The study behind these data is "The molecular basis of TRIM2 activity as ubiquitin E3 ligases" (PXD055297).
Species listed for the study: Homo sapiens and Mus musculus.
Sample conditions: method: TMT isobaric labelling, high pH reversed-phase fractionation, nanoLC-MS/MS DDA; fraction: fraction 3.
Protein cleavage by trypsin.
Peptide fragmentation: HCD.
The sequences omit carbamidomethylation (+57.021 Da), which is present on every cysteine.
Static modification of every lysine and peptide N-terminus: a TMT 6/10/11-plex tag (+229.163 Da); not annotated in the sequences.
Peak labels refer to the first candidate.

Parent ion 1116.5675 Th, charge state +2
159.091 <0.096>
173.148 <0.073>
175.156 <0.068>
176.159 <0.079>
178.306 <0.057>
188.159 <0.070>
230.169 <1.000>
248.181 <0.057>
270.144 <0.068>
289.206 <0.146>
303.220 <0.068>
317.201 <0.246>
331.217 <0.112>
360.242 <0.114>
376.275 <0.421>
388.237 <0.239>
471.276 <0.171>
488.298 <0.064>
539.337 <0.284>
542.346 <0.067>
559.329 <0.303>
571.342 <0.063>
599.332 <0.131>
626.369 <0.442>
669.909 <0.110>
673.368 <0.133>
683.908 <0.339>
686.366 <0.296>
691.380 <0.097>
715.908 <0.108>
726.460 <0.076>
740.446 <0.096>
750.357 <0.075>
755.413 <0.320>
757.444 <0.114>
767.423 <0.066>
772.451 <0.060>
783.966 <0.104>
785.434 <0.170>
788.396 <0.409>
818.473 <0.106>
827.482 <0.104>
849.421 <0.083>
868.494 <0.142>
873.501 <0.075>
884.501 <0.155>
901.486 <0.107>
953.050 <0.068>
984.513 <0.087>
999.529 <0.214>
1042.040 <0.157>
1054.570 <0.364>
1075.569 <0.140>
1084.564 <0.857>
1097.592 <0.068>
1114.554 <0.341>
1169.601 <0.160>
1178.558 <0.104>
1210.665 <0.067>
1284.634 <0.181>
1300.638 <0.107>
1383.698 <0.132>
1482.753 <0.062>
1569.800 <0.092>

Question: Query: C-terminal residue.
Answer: It is lysine (K).

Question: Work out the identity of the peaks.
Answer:
- 376.28: y1
- 539.34: y2
- 626.37: y3
- 755.41: y4
- 868.49: y5
- 1054.57: y6
- 1169.60: y7
- 1284.63: y8
- 1383.70: y9
- 1482.75: y10
- 1569.80: y11
- 317.20: b1
- 388.24: b2
- 750.36: b5
- 849.42: b6
- 1178.56: b9
- 471.28: b3-64
- 599.33: b4-64
- 686.37: b5-64
- 785.43: b6-64
- 884.50: b7-64
- 999.53: b8-64
- 1114.55: b9-64
- 1300.64: b10-64
- 289.21: a1
- 360.24: a2
- 1084.56: prec-64^2+
- 159.09: immonium W
- 230.17: cleaved tag

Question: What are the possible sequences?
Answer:
- SAM[+15.9949]QSVVDDWIESYK (secure, 99%)

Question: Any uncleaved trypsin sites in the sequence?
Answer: Zero.

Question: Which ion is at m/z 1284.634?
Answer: What appears at m/z 1284.634 is y8, namely the last 8 residues (DDWIESYK), charge 1+.

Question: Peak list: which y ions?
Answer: y1, y2, y3, y4, y5, y6, y7, y8, y9, y10 and y11.